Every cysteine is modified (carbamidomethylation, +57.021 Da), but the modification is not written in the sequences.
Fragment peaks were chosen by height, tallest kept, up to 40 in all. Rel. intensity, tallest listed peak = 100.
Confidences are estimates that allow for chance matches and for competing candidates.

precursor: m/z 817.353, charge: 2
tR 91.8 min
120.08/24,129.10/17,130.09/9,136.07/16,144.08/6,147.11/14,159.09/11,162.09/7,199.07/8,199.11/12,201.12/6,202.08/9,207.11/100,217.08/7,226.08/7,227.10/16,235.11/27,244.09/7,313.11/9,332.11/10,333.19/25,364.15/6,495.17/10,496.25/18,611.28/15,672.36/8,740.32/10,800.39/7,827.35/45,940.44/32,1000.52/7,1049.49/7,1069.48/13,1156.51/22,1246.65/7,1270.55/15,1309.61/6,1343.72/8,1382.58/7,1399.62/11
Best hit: SFENSEISEDYWK
How sure: confident, 99%
Modified residues: none
Formula: C73H100N16O27
Share of listed intensity explained: 81%
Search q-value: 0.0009
Specificity: one end was not made by the enzyme
Residues the ladder does not order: S1-F2
Peak identities: 147.11 y1; 333.19 y2; 496.25 y3; 611.28 y4; 740.32 y5; 827.35 y6; 940.44 y7; 1069.48 y8; 1156.51 y9; 1270.55 y10; 235.11 b2; 364.15 b3; 129.10 y1-H2O; 130.09 y1-NH3; 1382.58 y11-NH3; 207.11 a2; 199.07 int SE-H2O; 201.12 int IS; 202.08 int NS; 217.08 int SE; 226.08 int EN-H2O; 244.09 int EN; 332.11 int SED; 495.17 int SEDY; 120.08 immonium F; 136.07 immonium Y; 159.09 immonium W

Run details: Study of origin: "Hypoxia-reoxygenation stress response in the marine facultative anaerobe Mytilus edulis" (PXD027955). Source organism: Mytilus edulis. The proteins had been digested by trypsin. Measurements were performed with Q Exactive as the instrument.